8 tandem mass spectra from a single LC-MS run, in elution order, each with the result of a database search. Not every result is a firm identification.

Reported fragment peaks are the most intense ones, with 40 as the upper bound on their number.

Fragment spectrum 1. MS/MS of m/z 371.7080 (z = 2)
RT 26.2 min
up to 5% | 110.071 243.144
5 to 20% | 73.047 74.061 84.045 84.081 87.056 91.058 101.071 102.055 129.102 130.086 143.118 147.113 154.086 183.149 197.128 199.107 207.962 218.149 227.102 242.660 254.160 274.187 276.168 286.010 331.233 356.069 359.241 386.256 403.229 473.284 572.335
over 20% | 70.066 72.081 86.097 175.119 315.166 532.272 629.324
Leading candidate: unknown

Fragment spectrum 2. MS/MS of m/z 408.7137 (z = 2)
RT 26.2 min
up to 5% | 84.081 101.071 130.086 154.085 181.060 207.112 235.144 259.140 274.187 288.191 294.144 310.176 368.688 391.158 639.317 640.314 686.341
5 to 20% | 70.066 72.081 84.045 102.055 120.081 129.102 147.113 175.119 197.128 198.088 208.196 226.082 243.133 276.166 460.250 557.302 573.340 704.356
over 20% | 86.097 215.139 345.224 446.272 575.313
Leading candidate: ENLDAVR
Reliability: 0.90
Molecular formula: C33H57N11O13 | Monoisotopic mass: 815.4137 Da | Backbone bonds with an ion: 5 of 6
Fragment matches: 72.081 immonium V; 84.045 immonium E-H2O; 86.097 immonium L/I; 102.055 a1; 175.119 y1; 226.082 b2-H2O; 274.187 y2; 345.224 y3; 460.250 y4; 573.340 y5

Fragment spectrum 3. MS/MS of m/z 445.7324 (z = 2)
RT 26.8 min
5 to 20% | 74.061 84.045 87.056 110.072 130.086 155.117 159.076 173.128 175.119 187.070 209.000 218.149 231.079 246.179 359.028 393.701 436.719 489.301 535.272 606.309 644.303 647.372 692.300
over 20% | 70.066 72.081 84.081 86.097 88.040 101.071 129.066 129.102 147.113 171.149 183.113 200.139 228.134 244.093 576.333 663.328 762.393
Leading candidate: GADASAGTIK
Reliability: 0.90
Molecular formula: C36H63N11O15 | Monoisotopic mass: 889.4505 Da | Backbone bonds with an ion: 5 of 9
Fragment matches: 74.061 immonium T; 84.081 immonium K-NH3; 86.097 immonium L/I; 88.040 immonium D; 101.071 a2; 129.066 b2; 129.102 y1-H2O; 130.086 y1-NH3; 147.113 y1; 244.093 b3; 489.301 y5; 576.333 y6; 647.372 y7; 762.393 y8

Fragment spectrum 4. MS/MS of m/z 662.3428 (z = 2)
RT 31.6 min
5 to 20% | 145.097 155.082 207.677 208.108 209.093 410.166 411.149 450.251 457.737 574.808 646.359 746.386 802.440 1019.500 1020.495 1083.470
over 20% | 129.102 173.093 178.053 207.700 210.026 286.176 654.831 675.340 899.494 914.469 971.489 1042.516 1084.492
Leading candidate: not identified

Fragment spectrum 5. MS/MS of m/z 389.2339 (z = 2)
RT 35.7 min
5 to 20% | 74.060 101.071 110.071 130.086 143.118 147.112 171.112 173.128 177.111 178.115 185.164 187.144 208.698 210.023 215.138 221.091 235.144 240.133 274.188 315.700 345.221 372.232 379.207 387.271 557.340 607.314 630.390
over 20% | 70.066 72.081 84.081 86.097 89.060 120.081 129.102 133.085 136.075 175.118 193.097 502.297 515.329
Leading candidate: YVAVAVR
Reliability: 0.65
Fragment matches: 72.081 immonium V; 136.075 immonium Y; 175.118 y1; 235.144 a2; 274.188 y2; 345.221 y3; 515.329 y5

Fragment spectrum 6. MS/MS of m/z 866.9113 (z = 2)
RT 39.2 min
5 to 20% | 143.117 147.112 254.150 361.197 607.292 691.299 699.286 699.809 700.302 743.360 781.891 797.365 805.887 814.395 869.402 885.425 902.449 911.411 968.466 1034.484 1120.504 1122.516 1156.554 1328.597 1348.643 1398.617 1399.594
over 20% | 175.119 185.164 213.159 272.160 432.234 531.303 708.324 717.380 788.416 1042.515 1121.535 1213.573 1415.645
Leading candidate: unidentified

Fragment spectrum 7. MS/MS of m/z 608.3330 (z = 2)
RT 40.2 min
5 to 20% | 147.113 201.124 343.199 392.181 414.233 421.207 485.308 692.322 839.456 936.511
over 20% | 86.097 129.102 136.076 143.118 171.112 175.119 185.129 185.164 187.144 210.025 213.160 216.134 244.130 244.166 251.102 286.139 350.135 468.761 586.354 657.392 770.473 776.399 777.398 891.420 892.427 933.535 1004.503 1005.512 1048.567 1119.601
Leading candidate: no reliable match

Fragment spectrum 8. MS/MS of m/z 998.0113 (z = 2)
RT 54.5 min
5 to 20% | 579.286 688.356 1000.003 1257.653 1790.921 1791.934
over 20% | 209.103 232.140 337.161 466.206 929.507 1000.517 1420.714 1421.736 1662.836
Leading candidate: GFM(ox)LPGNYRLVVDPSTGR
Reliability: 0.30
Fragment matches: 232.140 y2; 1662.836 b15; 1790.921 y16; 1791.934 y16 iso1

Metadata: The biological material was derived from Amycolatopsis mediterranei S699. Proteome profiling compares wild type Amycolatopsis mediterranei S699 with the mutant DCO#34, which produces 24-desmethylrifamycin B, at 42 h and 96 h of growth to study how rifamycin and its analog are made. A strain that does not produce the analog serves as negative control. Digestion of the proteins employed trypsin. Data acquired on Q Exactive.